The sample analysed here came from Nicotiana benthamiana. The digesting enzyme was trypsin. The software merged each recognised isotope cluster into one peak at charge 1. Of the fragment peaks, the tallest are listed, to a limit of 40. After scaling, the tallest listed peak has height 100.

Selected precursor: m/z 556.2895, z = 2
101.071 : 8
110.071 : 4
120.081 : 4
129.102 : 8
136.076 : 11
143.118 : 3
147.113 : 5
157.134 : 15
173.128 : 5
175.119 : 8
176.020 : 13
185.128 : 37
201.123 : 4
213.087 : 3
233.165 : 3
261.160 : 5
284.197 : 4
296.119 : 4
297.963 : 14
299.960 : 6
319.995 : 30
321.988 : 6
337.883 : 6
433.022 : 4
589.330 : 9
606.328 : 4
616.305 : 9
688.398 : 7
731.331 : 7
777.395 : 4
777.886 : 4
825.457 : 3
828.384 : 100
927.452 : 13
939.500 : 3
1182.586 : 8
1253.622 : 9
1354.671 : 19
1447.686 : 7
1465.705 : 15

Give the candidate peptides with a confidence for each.
LAVPDSEQPR - 0.99

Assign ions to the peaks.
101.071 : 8 Q immonium
110.071 : 4 ?
120.081 : 4 ?
129.102 : 8 ?
136.076 : 11 ?
143.118 : 3 ?
147.113 : 5 ?
157.134 : 15 a2
173.128 : 5 ?
175.119 : 8 y1
176.020 : 13 ?
185.128 : 37 b2
201.123 : 4 ?
213.087 : 3 internal PD
233.165 : 3 ?
261.160 : 5 ?
284.197 : 4 b3
296.119 : 4 ?
297.963 : 14 ?
299.960 : 6 ?
319.995 : 30 ?
321.988 : 6 ?
337.883 : 6 ?
433.022 : 4 ?
589.330 : 9 ?
606.328 : 4 ?
616.305 : 9 y5
688.398 : 7 ?
731.331 : 7 y6
777.395 : 4 ?
777.886 : 4 ?
825.457 : 3 ?
828.384 : 100 y7
927.452 : 13 y8
939.500 : 3 ?
1182.586 : 8 ?
1253.622 : 9 ?
1354.671 : 19 ?
1447.686 : 7 ?
1465.705 : 15 ?

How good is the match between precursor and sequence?
A theoretical m/z of 556.2907 puts the error at -2.2 ppm.

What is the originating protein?
Uncharacterized protein At3g06530 isoform X1 (LOC104234789, A0A1U7XJQ5, Nicotiana sylvestris), residues 12 to 21; the same sequence is also encoded elsewhere (other genes: 2).

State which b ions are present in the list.
b2 and b3.